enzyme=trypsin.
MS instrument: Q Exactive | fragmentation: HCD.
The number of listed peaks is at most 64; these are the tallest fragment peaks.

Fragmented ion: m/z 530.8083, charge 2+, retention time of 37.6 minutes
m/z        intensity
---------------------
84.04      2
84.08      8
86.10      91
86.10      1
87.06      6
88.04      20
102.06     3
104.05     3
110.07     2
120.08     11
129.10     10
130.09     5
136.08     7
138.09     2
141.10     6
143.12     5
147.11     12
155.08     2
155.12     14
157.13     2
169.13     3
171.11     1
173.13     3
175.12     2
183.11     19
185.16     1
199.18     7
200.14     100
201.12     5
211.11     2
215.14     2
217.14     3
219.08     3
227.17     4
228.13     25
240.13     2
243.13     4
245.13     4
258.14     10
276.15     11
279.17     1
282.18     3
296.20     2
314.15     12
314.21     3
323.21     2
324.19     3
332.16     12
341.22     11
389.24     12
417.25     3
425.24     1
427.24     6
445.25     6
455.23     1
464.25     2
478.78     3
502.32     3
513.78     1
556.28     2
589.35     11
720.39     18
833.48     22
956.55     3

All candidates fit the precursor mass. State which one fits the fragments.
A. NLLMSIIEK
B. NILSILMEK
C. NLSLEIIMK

A fits best. b and y ion matches: 9 for A, 6 for B and 3 for C.

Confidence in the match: 99%
Peak identities:
y(1) +K: 147.11
y(2) +E: 276.15
y(3) +I: 389.24
y(4) +I: 502.32
y(5) +S: 589.35
y(6) +M: 720.39
y(7) +L: 833.48
b(2) +NL: 228.13
b(3) +L: 341.22
y(1)-H2O: 129.10
y(1)-NH3: 130.09
y(2)-H2O: 258.14
b(2)-NH3: 211.11
b(3)-H2O: 323.21
b(3)-NH3: 324.19
b(4)-NH3: 455.23
a(1): 87.06
a(2): 200.14
SI-CO internal: 173.13
SI-H2O internal: 183.11
LL-CO internal: 199.18
SI internal: 201.12
IE-CO internal: 215.14
LM-CO internal: 217.14
MS internal: 219.08
LL internal: 227.17
IE internal: 243.13
LM internal: 245.13
SII-H2O internal: 296.20
LMS-H2O internal: 314.15
SII internal: 314.21
LMS internal: 332.16
LLMS internal: 445.25
Imm-E-H2O: 84.04
Imm-K-NH3: 84.08
Imm-L/I: 86.10
Imm-E: 102.06
Imm-M: 104.05